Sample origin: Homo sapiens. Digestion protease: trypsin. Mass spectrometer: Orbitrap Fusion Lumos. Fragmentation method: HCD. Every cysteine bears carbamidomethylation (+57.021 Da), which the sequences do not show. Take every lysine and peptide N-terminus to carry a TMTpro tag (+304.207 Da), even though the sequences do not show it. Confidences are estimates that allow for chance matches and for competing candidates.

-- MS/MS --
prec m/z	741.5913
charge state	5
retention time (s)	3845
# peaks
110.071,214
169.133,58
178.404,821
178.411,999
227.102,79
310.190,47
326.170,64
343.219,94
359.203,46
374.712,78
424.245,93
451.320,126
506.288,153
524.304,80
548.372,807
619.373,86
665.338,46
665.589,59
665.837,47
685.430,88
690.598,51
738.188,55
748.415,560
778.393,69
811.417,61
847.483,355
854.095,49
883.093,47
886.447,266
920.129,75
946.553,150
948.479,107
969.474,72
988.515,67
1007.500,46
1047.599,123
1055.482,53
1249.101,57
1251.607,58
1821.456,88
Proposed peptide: NSLEVVTPEVLGESDHGNCITSLQLHPK with a sodium ion in place of a proton (+21.982 Da); the site is not settled (40%)
Matched peaks: 110.07 imm H | 227.10 internal PE | 326.17 internal PEV | 343.22 y3++ | 451.32 y1 | 506.29 b2 | 548.37 y2 | 619.37 b3 | 685.43 y3 | 738.19 parent-NH3^5 | 748.42 b4 | 847.48 b5 | 854.10 y20+++ | 886.45 y21+++ | 920.13 y22+++ | 946.55 b6 | 1047.60 b7